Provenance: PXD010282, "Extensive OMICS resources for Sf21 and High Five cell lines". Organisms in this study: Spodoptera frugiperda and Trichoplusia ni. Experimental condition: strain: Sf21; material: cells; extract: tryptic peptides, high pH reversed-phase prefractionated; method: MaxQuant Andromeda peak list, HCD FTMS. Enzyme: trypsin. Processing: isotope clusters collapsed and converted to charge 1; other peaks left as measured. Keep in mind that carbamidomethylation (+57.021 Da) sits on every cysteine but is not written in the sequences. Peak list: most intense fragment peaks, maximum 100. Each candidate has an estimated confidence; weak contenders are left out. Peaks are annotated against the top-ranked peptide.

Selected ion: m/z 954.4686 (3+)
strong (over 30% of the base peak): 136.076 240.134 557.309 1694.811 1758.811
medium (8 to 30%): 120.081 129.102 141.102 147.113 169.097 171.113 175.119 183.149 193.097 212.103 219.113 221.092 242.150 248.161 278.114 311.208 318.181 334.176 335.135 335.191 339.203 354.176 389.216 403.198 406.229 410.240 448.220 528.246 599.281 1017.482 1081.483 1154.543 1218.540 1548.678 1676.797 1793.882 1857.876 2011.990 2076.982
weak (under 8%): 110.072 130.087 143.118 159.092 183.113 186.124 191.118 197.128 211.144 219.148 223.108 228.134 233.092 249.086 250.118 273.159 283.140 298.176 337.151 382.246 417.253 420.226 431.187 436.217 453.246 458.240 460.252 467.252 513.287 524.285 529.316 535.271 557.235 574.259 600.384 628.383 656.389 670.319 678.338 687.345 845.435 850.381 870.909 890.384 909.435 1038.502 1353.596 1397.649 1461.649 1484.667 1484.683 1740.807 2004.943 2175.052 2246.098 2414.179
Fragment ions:
147.113	y1 +K
248.161	y2 +T
335.191	y3 +S
406.229	y4 +A
535.271	y5 +E
909.435	y8 +NM(ox)L
1081.483	y10 +GD
1218.540	y11 +H
1461.649	y13 +GW
1548.678	y14 +S
1758.811	y16 +PI
1857.876	y17 +V
2004.943	y18 +F
1038.502	y19²⁺ +A
2175.052	y20 +V
2246.098	y21 +A
2414.179	y23 +PA
171.113	b2 +IG
334.176	b3 +Y
448.220	b4 +N
687.345	b7 +PAA
129.102	y1-H2O
130.087	y1-NH3
159.092	y3-H2O²⁺
845.435	y8-CH4SO
1017.482	y10-CH4SO
1154.543	y11-CH4SO
1397.649	y13-CH4SO
1484.683	y14-CH4SO
1694.811	y16-CH4SO
1740.807	y16-H2O
870.909	y16-H2O²⁺
1793.882	y17-CH4SO
2011.990	y19-CH4SO
528.246	b5-NH3
599.281	b6-NH3
670.319	b7-NH3
143.118	a2
420.226	a4
240.134	internal PAA
242.150	internal AAV
283.140	internal NPA
298.176	internal PIS
318.181	internal VAF
335.135	internal GYN
339.203	internal PAAV
354.176	internal NPAA
389.216	internal AVAF
410.240	internal PAAVA
417.253	internal VAFV
557.309	internal PAAVAF
678.338	internal PISGWH
110.072	imm(H)
120.081	imm(F)
136.076	imm(Y)
Candidate peptides:
- IGYNPAAVAFVPISGWHGDNM(ox)LEASTK (prob. 0.99)
Modified residues: oxidation on M21; Formula: C129H193N33O39S; Mass error: -0.5 ppm; Backbone bonds with an ion: 19 of 26; Precursor neutral mass: 2860.384 Da